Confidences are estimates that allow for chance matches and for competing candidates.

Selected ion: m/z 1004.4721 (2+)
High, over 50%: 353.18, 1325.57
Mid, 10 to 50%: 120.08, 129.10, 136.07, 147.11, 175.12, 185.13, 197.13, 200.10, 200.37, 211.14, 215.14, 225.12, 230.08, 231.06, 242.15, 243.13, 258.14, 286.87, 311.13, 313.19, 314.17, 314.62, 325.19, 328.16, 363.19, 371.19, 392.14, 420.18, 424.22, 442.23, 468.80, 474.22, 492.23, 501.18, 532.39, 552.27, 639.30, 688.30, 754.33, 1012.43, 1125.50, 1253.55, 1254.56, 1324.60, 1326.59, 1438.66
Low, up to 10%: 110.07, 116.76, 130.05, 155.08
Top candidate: ELQAQIAELQ(+0.98)EDFESEK [confident, 98%]
Intensity explained: 67%
Bond coverage: 13 of 16
Peak identities:
353.18,b3-18
1325.57,y11
424.22,b4-18
215.14,a2
371.19,b3
1125.50,y9
442.23,b4
639.30,y5
363.19,y3
754.33,y6
200.10,QA internal
242.15,LQ internal
492.23,y4
1012.43,y8
1438.66,y12
225.12,b2-18
147.11,y1
1254.56,y10
552.27,b5-18
120.08,imm(F)
392.14,EDF internal
314.17,IAE internal
243.13,b2
313.19,LQA internal
129.10,y1-18
474.22,y4-18
258.14,y2-18
185.13,IA internal

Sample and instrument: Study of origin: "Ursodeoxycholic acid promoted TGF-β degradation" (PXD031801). organism=Mus musculus. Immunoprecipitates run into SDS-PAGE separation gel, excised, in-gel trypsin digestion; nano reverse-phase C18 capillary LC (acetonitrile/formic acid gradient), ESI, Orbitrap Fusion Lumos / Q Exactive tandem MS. Digestion enzyme: trypsin. Fragmentation was carried out by HCD, with Orbitrap Fusion Lumos as the instrument.